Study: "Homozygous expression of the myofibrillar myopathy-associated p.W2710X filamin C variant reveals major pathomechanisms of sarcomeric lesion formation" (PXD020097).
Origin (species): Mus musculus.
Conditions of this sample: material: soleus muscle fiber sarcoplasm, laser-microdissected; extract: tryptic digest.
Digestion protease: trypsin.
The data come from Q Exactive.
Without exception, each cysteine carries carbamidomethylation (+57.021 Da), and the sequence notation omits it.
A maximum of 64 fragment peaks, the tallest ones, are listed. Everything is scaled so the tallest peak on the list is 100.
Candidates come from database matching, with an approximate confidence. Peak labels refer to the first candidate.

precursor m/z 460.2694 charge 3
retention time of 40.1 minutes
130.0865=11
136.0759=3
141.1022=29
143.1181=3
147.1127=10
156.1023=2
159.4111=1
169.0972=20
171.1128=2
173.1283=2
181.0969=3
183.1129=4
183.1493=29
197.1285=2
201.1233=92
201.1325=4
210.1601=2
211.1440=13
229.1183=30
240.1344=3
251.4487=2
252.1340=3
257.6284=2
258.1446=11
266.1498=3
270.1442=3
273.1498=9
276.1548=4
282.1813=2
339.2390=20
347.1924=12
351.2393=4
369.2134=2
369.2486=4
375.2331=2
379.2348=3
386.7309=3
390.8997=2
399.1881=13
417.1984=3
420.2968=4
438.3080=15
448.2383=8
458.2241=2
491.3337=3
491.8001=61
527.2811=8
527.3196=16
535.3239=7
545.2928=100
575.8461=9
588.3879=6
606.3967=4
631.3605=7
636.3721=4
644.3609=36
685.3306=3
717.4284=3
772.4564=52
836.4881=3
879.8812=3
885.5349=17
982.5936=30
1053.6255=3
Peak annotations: {"y1": 147.11, "y2": 276.15, "y3": 347.19, "y4": 448.24, "y5": 545.29, "y5++": 273.15, "y6": 644.36, "y7": 772.46, "y7++": 386.73, "y8": 885.53, "y9": 982.59, "y9++": 491.80, "y10": 1053.63, "y10++": 527.32, "y11++": 575.85, "b2": 229.12, "y1-NH3": 130.09, "y2-H2O": 258.14, "y5-H2O": 527.28, "y12-H2O++": 631.36, "b7-H2O": 717.43, "a2": 201.12, "internal PA-CO": 141.10, "internal PA": 169.10, "internal PL-CO": 183.15, "internal VP": 197.13, "internal PL": 211.14, "internal PTA-H2O": 252.13, "internal PAP": 266.15, "internal PTA": 270.14, "internal APL": 282.18, "internal PLK": 339.24, "internal VPTA": 369.21, "internal PAPL": 379.23, "internal PTAE": 399.19, "internal PLKV": 438.31, "internal PAPLKV": 606.40}
Likeliest peptide: VEPAPLKVPTAEK
Confidence in the match: 0.99
Close rivals: none found
PTMs: none
Precursor mass error: -0.3 ppm
Explained intensity: 89%
Backbone bonds with an ion: 11 of 12
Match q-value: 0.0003
Source protein: Titin (Ttn, A2ASS6)
Observed mass: 1377.786 Da
Order not fixed by the main ion series: V1-E2